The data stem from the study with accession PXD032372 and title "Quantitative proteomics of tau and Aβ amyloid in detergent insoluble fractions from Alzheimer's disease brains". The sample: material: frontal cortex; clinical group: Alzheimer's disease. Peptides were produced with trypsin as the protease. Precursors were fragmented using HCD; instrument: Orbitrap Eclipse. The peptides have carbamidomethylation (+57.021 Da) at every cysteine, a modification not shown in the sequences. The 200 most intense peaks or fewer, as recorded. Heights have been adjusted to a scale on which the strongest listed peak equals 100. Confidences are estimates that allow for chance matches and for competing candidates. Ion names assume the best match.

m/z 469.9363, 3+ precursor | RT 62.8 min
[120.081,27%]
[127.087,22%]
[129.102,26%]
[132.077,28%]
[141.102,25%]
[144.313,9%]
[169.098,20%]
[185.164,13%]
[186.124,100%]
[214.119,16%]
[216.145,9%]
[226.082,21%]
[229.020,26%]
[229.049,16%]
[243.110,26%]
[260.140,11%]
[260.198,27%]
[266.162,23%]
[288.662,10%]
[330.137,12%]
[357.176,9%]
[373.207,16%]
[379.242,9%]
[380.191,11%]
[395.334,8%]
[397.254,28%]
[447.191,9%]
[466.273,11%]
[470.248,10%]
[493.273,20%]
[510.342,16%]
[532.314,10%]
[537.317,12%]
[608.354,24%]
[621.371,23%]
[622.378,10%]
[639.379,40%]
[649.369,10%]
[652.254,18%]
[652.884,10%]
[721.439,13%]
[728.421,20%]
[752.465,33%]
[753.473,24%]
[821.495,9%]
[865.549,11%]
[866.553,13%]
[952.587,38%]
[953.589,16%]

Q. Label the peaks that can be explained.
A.
m/z 186.12: a2
m/z 214.12: b2
m/z 260.20: y2
m/z 380.19: int. ELH
m/z 397.25: y3
m/z 510.34: y4
m/z 532.31: y9-NH3^2
m/z 621.37: y5-H2O
m/z 622.38: y5-H2O+i
m/z 639.38: y5
m/z 752.47: y6
m/z 753.47: y6+i
m/z 865.55: y7
m/z 952.59: y8
m/z 953.59: y8+i

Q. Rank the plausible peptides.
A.
#1 NVNQSLLELHKL, high, 99%

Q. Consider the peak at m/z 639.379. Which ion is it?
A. The identity of the m/z 639.379 peak is y5: the last 5 residues (ELHKL), charge 1+.

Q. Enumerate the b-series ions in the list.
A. b2.

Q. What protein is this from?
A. Ferritin heavy chain (FTH1, P02794), residues 110 to 121.

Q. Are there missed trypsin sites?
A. 1, namely after K11.